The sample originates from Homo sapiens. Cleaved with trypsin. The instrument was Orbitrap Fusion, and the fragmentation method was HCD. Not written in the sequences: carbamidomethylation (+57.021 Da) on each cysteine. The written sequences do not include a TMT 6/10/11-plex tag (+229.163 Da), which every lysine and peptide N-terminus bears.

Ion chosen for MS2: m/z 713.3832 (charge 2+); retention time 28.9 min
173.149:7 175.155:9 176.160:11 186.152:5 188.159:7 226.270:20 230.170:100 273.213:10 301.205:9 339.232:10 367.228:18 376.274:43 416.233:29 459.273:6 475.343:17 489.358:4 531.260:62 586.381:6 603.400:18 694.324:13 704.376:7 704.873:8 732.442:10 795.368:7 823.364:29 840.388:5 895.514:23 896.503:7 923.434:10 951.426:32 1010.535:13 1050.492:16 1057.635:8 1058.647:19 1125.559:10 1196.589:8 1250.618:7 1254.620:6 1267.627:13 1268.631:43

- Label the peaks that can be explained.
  {"376.274": "y1 +K", "475.343": "y2 +V", "603.400": "y3 +Q", "732.442": "y4 +E", "895.514": "y5 +Y", "1010.535": "y6 +D", "1125.559": "y7 +D", "301.205": "b1 +A", "416.233": "b2 +D", "531.260": "b3 +D", "694.324": "b4 +Y", "823.364": "b5 +E", "951.426": "b6 +Q", "1050.492": "b7 +V", "273.213": "a1", "795.368": "a5", "923.434": "a6", "704.376": "p-H2O²⁺", "704.873": "p-NH3²⁺", "230.170": "whole tag"}

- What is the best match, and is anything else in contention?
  {"ADDYEQVK": 0.99}

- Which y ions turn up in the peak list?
  y1, y2, y3, y4, y5, y6 and y7.

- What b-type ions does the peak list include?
  b1, b2, b3, b4, b5, b6 and b7.

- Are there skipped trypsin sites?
  It has none.